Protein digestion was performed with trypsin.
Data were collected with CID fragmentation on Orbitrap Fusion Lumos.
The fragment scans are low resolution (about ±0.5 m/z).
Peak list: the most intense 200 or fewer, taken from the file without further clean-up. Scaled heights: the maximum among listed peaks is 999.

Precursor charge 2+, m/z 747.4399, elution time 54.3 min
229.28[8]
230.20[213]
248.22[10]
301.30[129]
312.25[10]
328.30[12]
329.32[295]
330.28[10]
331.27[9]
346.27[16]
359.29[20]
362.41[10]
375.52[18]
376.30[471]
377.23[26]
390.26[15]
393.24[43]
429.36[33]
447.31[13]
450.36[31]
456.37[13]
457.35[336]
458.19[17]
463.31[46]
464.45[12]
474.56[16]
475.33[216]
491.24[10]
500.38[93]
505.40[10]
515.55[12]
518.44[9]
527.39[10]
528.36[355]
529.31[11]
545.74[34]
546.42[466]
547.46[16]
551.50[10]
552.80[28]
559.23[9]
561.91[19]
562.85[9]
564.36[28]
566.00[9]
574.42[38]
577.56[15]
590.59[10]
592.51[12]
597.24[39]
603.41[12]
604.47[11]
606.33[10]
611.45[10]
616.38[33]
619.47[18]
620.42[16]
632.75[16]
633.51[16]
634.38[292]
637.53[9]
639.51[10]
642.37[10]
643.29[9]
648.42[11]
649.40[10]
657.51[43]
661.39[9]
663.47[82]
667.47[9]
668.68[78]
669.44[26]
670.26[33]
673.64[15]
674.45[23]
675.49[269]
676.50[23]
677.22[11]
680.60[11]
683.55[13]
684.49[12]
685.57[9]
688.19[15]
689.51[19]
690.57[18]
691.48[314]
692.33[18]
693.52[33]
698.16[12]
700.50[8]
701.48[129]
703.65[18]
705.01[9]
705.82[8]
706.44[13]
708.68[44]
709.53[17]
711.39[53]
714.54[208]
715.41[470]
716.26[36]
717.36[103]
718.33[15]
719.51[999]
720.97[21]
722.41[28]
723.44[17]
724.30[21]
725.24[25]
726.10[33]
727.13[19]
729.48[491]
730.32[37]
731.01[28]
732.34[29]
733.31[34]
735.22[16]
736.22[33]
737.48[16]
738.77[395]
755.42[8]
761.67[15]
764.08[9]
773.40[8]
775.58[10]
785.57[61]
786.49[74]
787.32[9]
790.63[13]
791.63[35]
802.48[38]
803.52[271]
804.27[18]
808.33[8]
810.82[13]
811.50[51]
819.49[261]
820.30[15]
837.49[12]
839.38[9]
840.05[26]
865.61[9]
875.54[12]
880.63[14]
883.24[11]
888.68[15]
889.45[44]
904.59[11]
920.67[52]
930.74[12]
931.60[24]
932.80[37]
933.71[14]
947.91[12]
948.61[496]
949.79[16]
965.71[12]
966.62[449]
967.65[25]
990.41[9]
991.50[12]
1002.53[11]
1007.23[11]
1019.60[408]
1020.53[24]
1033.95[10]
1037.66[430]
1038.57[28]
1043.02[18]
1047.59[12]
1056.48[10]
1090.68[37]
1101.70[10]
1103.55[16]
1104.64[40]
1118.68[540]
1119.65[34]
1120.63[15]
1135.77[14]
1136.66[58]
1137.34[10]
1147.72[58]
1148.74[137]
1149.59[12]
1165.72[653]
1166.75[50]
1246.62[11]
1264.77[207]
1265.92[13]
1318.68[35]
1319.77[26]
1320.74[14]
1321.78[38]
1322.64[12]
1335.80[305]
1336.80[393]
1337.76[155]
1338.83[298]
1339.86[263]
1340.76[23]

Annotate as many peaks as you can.
mz,ion
376.30,y_1
475.33,y_2
546.42,y_3
675.49,y_4
803.52,y_5
966.62,y_6
1037.66,y_7
1165.72,y_8
329.32,b_1
457.35,b_2
528.36,b_3
691.48,b_4
819.49,b_5
948.61,b_6
1019.60,b_7
1118.68,b_8
359.29,y_1-NH3
657.51,y_4-H2O
785.57,y_5-H2O
786.49,y_5-NH3
1147.72,y_8-H2O
1148.74,y_8-NH3
674.45,b_4-NH3
802.48,b_5-NH3
931.60,b_6-NH3
301.30,a_1
429.36,a_2
500.38,a_3
663.47,a_4
1090.68,a_8
738.77,precursor-H2O++
377.23,y_1 isotope
458.19,b_2 isotope
529.31,b_3 isotope
547.46,y_3 isotope
676.50,y_4 isotope
692.33,b_4 isotope
787.32,y_5-NH3 isotope
820.30,b_5 isotope
949.79,b_6 isotope
967.65,y_6 isotope
1038.57,y_7 isotope
1119.65,b_8 isotope
1149.59,y_8-NH3 isotope
1166.75,y_8 isotope

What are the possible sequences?
(tmt)-VQAYQEAVK(tmt)
Confidence in the match: 99%
Lower-ranked matches: n/a

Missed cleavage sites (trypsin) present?
None present.

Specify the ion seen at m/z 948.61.
Peak at m/z 948.61, assigned b_6: the first 6 residues (VQAYQE), charge 1+.

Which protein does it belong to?
Adenosine deaminase (ADA, P00813), residues 198 to 206.